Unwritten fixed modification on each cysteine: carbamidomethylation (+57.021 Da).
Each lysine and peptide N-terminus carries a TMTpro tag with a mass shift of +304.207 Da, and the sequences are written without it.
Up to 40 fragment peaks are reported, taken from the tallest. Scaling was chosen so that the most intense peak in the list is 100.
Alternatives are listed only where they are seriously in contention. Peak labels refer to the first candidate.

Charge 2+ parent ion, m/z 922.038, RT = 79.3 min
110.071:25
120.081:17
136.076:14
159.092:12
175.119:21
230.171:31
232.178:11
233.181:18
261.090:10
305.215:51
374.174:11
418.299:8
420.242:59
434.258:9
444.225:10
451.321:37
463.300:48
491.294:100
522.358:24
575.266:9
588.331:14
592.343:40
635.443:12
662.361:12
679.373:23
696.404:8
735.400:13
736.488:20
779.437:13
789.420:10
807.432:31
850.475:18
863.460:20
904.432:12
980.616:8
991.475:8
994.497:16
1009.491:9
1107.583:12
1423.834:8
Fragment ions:
| m/z | ion |
|---|---|
| 451.321 | y1 |
| 522.358 | y2 |
| 635.443 | y3 |
| 736.488 | y4 |
| 980.616 | y6 |
| 1423.834 | y10 |
| 420.242 | b1 |
| 588.331 | b3 |
| 735.400 | b4 |
| 863.460 | b5 |
| 994.497 | b6 |
| 1107.583 | b7 |
| 444.225 | int(PAFQ) |
| 575.266 | int(PAFQM) |
| 120.081 | imm(F) |
| 305.215 | intact tag |
Likeliest peptide: DPAFQMITIAK
Estimated confidence: 99%
Could also be: none in contention
Chemical formula: C72[13C]14H141N15[15N]4O22S | Share of listed intensity explained: 40% | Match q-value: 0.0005 | Species: Homo sapiens | Measured neutral mass: 1842.061 Da

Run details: The sample originates from Homo sapiens. Enzyme: trypsin. Ion dissociation was performed by HCD.